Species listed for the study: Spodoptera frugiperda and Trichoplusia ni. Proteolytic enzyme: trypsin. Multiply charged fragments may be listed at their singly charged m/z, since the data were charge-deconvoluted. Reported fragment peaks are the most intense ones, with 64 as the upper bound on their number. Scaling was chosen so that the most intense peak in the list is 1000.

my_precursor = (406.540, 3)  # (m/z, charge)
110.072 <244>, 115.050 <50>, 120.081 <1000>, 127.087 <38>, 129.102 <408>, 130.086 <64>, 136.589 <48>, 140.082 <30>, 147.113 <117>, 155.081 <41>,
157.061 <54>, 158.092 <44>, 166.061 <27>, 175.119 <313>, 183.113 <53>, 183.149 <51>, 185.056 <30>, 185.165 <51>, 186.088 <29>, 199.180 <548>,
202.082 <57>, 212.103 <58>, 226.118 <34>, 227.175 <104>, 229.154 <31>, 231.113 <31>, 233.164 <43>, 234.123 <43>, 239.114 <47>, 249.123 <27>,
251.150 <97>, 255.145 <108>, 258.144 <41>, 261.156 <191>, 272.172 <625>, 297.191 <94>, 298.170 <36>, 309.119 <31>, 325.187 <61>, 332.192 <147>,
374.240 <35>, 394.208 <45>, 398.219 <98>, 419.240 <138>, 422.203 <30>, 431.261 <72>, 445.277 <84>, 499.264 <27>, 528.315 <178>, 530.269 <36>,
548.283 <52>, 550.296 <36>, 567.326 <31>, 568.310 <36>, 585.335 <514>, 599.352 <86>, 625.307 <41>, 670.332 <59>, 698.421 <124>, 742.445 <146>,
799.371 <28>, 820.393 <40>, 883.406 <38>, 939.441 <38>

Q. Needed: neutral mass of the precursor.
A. That works out to 1216.598 Da: (m/z − 1.00728) × 3.

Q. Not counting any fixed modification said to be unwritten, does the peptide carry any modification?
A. Negative.

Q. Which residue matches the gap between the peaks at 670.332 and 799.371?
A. They sit 129.039 apart, and that matches glutamate (E) (residue mass 129.043).

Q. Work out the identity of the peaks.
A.
175.119 → y_1 +R
272.172 → y_2 +P
136.589 → y_2++
419.240 → y_3 +F
548.283 → y_4 +E
820.393 → y_7 +TGN
398.219 → b_3 +FLH
499.264 → b_4 +T
670.332 → b_6 +GN
799.371 → b_7 +E
158.092 → y_1-NH3
255.145 → y_2-NH3
530.269 → y_4-H2O
939.441 → y_8-H2O
233.164 → a_2
239.114 → HT internal
251.150 → LH internal
110.072 → immonium H
120.081 → immonium F

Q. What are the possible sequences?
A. FLHTGNEFPR - 0.99

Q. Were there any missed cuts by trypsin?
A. No.

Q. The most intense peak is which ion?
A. m/z 120.081 is due to immonium F, that is, the immonium ion of phenylalanine.

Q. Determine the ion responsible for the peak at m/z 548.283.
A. The peak at m/z 548.283 belongs to y_4, i.e. the last 4 residues (EFPR), charge 1+.

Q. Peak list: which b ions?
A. b3, b4, b6 and b7.